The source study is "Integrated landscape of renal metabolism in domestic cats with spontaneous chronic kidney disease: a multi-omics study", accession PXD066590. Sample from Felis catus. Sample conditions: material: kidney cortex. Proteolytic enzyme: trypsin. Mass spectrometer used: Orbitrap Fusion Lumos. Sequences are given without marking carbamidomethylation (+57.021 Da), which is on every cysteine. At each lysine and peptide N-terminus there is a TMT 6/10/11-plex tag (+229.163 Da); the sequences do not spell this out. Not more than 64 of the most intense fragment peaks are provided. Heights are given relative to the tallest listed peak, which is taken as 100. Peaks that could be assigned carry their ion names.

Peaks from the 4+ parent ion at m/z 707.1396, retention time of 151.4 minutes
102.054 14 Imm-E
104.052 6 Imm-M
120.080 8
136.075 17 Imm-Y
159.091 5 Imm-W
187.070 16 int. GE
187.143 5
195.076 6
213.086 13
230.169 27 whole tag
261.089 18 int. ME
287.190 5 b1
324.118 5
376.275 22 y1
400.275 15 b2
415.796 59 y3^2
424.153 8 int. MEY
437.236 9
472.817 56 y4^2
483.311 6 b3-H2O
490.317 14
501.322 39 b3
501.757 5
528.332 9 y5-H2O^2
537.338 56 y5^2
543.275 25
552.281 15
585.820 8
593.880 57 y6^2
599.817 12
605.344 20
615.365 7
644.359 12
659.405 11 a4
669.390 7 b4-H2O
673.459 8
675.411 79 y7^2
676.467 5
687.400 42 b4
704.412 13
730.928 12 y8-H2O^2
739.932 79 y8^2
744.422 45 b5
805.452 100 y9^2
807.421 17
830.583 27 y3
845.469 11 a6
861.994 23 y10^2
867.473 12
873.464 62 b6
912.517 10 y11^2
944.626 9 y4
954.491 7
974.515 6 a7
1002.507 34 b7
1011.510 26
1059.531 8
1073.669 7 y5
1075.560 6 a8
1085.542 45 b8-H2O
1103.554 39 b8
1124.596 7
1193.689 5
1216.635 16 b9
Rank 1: GITWGEETLMEYLENPKK (almost certain)
PTMs: only the fixed ones
Elemental formula: C120[13C]12H208N25[15N]3O37S
Error: +0.1 ppm
Bonds covered: 16 of 17
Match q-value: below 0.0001
Further peaks fit a co-eluting peptide: EVWYFGLQYVDNK [z=3] - 490.317 = y2, 605.344 = y3, 644.359 = b3, 704.412 = y4, 807.421 = b4, 867.473 = y5, 954.491 = b5, 1011.510 = b6, 1124.596 = b7